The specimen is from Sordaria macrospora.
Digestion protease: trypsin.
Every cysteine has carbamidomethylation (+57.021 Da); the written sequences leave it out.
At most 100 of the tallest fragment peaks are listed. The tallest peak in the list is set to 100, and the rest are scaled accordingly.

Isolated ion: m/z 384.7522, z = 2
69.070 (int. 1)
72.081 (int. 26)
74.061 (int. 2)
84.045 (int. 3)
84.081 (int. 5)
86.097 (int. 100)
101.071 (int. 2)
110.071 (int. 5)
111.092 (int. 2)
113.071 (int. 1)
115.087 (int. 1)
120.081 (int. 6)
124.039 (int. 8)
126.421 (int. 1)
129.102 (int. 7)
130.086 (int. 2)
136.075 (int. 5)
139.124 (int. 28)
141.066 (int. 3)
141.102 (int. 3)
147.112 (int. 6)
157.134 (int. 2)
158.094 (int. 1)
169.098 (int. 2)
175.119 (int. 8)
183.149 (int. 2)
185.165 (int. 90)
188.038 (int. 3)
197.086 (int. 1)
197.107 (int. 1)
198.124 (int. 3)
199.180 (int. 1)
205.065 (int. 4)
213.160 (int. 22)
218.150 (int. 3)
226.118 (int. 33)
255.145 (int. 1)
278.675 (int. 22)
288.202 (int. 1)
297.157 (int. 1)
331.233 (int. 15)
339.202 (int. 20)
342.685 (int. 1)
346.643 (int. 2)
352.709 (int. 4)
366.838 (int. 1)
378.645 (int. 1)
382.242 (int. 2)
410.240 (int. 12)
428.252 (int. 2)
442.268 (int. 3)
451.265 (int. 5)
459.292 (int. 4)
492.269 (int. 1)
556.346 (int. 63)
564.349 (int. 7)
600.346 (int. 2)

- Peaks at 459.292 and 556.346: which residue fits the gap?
  The two peaks differ by 97.054; this matches proline (P), residue mass 97.053.

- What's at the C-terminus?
  Lysine, written K.

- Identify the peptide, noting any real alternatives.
  IVPQIAK, very high, 99%

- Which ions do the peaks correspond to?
  147.11 y1, 218.15 y2, 331.23 y3, 459.29 y4, 556.35 y5, 278.68 y5(2+), 213.16 b2, 129.10 y1-18, 130.09 y1-17, 442.27 y4-17, 185.17 a2, 198.12 internal PQ-28, 226.12 internal PQ, 339.20 internal PQI, 410.24 internal PQIA, 72.08 imm V, 84.05 imm Q-17, 84.08 imm K-17, 86.10 imm L/I, 101.07 imm Q

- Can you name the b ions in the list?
  b2.

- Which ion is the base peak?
  That peak, m/z 86.097, is imm L/I: the immonium ion of leucine or isoleucine.